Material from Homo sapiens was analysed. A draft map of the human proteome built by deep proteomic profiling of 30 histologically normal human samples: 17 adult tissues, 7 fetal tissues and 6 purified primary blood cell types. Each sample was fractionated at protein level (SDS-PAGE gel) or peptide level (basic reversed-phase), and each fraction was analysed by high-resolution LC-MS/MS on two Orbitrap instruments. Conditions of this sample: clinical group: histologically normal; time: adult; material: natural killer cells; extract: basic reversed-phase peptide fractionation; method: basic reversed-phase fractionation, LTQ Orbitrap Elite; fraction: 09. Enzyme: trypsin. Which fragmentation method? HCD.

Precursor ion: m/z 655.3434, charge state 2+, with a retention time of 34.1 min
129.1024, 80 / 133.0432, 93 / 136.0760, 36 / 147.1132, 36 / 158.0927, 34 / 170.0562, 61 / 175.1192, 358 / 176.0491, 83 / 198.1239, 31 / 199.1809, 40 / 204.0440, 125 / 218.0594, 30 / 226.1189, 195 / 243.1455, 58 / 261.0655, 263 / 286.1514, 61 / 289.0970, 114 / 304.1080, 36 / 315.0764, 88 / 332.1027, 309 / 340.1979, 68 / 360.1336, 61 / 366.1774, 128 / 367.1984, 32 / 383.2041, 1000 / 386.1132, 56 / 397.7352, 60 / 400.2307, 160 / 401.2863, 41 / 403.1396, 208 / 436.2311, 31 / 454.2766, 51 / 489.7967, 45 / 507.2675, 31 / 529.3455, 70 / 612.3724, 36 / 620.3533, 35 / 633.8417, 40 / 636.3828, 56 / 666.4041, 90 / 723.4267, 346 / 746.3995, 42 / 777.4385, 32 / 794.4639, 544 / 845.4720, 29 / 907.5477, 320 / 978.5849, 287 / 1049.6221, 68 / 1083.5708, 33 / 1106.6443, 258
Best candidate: (carb)-C(cam)GAALAGHQLIR
Estimated probability: 99%
Could also be: n/a
Mods: carbamylation on the N-terminus and carbamidomethylation on C1
Elemental formula: C54H92N20O16S
Calculated mass: 1308.6721 Da
Precursor mass error: +0.1 ppm
Explained intensity: 59%
Bond coverage: 10 of 11
Protein match: DNA-dependent protein kinase catalytic subunit (PRKDC, P78527)
Taxon: Homo sapiens
Precursor neutral mass: 1308.672 Da
Order not fixed by the main ion series: none
Peak annotations:
ion	m/z
y7+	794.4639
y1+	175.1192
y6+	723.4267
y8+	907.5477
b3+	332.1027
y9+	978.5849
b2+	261.0655
y11+	1106.6443
b4+	403.1396
b1+	204.0440
imm(C(cam))	133.0432
y5+	666.4041
a1+	176.0491
y4+	529.3455
y10+	1049.6221
y7++	397.7352
y8++	454.2766
y9++	489.7967
y3+	401.2863
a3+	304.1080
y1-NH3+	158.0927
y7-NH3+	777.4385
internal GHQL	436.2311